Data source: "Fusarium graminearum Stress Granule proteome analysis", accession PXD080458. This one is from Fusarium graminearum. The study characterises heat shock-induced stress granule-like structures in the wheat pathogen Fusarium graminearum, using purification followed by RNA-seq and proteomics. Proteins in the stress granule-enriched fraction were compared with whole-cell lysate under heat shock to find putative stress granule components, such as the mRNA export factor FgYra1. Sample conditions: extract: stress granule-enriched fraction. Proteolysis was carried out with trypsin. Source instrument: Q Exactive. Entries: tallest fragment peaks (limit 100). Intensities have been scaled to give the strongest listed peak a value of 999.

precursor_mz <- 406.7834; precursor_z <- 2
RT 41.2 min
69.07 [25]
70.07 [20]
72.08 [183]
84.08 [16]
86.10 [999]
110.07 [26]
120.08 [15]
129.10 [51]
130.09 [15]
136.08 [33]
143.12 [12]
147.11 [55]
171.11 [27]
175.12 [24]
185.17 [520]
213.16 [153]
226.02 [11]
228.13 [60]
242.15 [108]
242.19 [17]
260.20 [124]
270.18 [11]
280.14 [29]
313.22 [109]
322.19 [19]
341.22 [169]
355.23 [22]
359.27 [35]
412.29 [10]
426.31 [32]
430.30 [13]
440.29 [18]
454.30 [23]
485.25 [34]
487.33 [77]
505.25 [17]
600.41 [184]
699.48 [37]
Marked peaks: imm V at 72.08; imm K-17 at 84.08; imm L/I at 86.10; y1-18 at 129.10; y1-17 at 130.09; LG-28 internal at 143.12; y1 at 147.11; LG internal at 171.11; a2 at 185.17; b2 at 213.16; GAV internal at 228.13; LGA internal at 242.15; y2-18 at 242.19; y2 at 260.20; VLG internal at 270.18; VLGA internal at 341.22; y3 at 359.27; y4-18 at 412.29; a5 at 426.31; y4 at 430.30; b5 at 454.30; y5 at 487.33; y6 at 600.41; y7 at 699.48
Shortlist:
#1 IVLGAVIK | 0.99
Calculated mass: 811.5531 Da | Error: -1.1 ppm | Backbone bonds with an ion: 7 of 7 | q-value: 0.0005 | Neutral mass: 811.552 Da